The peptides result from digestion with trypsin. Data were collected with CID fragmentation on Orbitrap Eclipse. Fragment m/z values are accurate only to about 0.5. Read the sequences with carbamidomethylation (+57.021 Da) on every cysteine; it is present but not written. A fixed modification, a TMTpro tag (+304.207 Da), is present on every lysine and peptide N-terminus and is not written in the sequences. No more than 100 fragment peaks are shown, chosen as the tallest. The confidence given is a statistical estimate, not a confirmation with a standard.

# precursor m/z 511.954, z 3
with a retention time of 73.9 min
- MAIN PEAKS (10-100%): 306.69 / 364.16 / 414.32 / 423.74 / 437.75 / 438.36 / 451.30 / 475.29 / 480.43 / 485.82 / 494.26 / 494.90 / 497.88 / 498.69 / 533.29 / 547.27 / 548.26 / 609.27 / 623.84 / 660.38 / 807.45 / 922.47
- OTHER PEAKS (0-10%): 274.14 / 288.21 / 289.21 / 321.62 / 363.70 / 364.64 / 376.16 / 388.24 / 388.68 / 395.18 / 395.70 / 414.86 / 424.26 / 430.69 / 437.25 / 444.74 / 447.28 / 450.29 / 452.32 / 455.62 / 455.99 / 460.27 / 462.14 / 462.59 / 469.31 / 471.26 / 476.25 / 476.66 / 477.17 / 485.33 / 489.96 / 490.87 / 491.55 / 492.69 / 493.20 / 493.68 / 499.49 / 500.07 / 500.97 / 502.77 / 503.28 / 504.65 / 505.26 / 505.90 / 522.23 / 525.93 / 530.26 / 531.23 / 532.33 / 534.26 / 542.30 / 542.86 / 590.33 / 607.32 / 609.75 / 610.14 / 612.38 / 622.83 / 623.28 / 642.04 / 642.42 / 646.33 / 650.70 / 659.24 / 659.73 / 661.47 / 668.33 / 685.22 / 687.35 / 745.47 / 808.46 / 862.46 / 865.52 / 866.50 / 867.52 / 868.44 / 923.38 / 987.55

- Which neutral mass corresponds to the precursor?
  In daltons, 1532.840, from (m/z − 1.00728) × 3.

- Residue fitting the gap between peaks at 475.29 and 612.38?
  Peak-to-peak difference 137.09; matches histidine (H), residue mass 137.06.

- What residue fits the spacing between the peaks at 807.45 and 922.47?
  The separation is 115.02, consistent with aspartate (D) at residue mass 115.03.

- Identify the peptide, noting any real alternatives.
  AVHDFIPGFAR (almost certain)

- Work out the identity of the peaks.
  547.27 y5+; 494.26 b6++; 437.75 b5++; 364.16 b4++; 475.29 b2+; 548.26 y5+ M+1; 660.38 y6+; 306.69 b3++; 922.47 y8+; 807.45 y7+; 505.90 p-H2O+++; 808.46 y7+ M+1; 661.47 y6+ M+1; 476.25 b2+ M+1; 450.29 y4+; 923.38 y8+ M+1; 612.38 b3+; 447.28 a2+; 987.55 b6+

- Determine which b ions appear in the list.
  b2, b3, b4, b5 and b6.

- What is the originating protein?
  Alpha-ketoglutarate-dependent taurine dioxygenase (KY5_0321c, A0A291Q0S8), residues 195 to 205.

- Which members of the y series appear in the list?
  y4, y5, y6, y7 and y8.

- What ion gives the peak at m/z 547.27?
  The signal at m/z 547.27 corresponds to y5+, namely the last 5 residues (PGFAR), charge 1+.